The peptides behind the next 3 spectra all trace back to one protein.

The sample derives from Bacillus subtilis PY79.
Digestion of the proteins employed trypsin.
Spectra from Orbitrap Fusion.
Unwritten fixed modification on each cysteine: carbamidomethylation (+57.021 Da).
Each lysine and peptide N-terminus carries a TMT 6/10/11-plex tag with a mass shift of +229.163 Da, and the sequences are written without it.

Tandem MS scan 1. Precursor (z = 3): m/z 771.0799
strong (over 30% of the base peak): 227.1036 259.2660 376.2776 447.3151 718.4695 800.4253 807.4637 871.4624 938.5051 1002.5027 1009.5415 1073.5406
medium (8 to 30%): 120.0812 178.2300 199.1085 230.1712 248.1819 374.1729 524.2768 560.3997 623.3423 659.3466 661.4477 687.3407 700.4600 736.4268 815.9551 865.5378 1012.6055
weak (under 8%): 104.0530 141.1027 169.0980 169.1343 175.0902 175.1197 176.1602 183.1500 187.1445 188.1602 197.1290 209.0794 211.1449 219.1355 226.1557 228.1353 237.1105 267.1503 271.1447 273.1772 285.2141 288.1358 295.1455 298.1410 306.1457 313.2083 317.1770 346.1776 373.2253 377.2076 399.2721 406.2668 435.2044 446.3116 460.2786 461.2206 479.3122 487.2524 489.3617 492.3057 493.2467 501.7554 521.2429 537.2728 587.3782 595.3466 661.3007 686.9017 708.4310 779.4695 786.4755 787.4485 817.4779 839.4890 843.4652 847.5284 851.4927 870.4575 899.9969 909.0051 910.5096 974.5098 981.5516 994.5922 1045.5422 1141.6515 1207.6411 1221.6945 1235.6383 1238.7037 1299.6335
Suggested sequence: M(+15.99)FYLAMAPEFFGTIAK [very high, 99%]
Annotated peaks: y(1) 376.2776 | y(2) 447.3151 | y(3) 560.3997 | y(4) 661.4477 | y(5) 718.4695 | y(6) 865.5378 | y(7) 1012.6055 | y(8) 1141.6515 | y(9) 1238.7037 | b(1) 377.2076 | b(2) 524.2768 | b(3) 687.3407 | b(4) 800.4253 | b(5) 871.4624 | b(6) 1002.5027 | b(7) 1073.5406 | b(9) 1299.6335 | y(5)-H2O 700.4600 | y(6)-H2O 847.5284 | y(7)-H2O 994.5922 | b(2)-CH4SO 460.2786 | b(3)-CH4SO 623.3423 | b(4)-CH4SO 736.4268 | b(5)-CH4SO 807.4637 | b(6)-CH4SO 938.5051 | b(7)-CH4SO 1009.5415 | b(9)-CH4SO 1235.6383 | a(3) 659.3466 | a(5) 843.4652 | a(6) 974.5098 | a(7) 1045.5422 | AP-CO internal 141.1027 | AP internal 169.0980 | PE-CO internal 199.1085 | PE internal 227.1036 | FF-CO internal 267.1503 | FGT-H2O internal 288.1358 | FF internal 295.1455 | APE internal 298.1410 | FGT internal 306.1457 | PEF internal 374.1729 | PEFF internal 521.2429 | imm. M 104.0530 | imm. F 120.0812 | intact tag 230.1712

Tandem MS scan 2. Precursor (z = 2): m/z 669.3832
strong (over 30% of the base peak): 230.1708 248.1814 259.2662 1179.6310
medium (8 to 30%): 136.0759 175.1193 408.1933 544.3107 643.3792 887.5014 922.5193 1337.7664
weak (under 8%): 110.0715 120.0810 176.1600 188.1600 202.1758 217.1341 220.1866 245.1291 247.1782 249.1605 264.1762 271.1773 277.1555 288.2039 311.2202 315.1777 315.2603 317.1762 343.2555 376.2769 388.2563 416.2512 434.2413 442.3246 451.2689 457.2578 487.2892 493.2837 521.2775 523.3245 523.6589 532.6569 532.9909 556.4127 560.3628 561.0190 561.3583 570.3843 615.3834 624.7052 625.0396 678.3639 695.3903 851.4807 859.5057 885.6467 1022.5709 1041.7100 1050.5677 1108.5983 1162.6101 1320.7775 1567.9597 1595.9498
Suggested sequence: WAGVPFYIR [very high, 99%]
Annotated peaks: y(1) 175.1193 | y(2) 288.2039 | y(3) 451.2689 | y(5) 695.3903 | y(7) 851.4807 | y(8) 922.5193 | b(1) 416.2512 | b(2) 487.2892 | b(3) 544.3107 | b(4) 643.3792 | b(6) 887.5014 | b(7) 1050.5677 | y(2)-NH3 271.1773 | y(3)-NH3 434.2413 | y(5)-NH3 678.3639 | a(1) 388.2563 | a(4) 615.3834 | a(6) 859.5057 | a(7) 1022.5709 | parent 1337.7664 | PFY internal 408.1933 | PFYI internal 521.2775 | imm. F 120.0810 | imm. Y 136.0759 | intact tag 230.1708

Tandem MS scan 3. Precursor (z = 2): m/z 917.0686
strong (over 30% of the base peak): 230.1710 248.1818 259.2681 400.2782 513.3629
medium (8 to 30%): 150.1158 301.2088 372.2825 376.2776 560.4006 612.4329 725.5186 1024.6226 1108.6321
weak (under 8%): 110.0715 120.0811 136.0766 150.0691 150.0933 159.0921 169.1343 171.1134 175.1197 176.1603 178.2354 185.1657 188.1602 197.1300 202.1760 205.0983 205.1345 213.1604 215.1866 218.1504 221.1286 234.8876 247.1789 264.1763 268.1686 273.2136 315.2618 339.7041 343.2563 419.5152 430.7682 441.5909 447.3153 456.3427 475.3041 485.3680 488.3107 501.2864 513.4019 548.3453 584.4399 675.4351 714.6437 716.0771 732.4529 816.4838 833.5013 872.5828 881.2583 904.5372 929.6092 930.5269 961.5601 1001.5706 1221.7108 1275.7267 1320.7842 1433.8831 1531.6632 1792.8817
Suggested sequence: AVIVIFGATGDLAK [very high, 99%]
Annotated peaks: y(1) 376.2776 | y(2) 447.3153 | y(3) 560.4006 | y(4) 675.4351 | y(5) 732.4529 | y(6) 833.5013 | y(7) 904.5372 | y(8) 961.5601 | y(9) 1108.6321 | y(10) 1221.7108 | y(11) 1320.7842 | y(12) 1433.8831 | b(1) 301.2088 | b(2) 400.2782 | b(3) 513.3629 | b(4) 612.4329 | b(5) 725.5186 | b(6) 872.5828 | b(7) 929.6092 | y(6)-NH3 816.4838 | a(1) 273.2136 | a(2) 372.2825 | a(3) 485.3680 | a(4) 584.4399 | VI-CO internal 185.1657 | FG internal 205.0983 | VI internal 213.1604 | imm. F 120.0811 | intact tag 230.1710

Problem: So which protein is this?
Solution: Glucose-6-phosphate 1-dehydrogenase (zwf, P54547).

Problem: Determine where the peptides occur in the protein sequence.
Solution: AVIVIFGATGDLAK (9-22), MFYLAMAPEFFGTIAK (114-129), WAGVPFYIR (330-338).

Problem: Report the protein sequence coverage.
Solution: The peptides cover 39 of the 489 residues, i.e. 8%.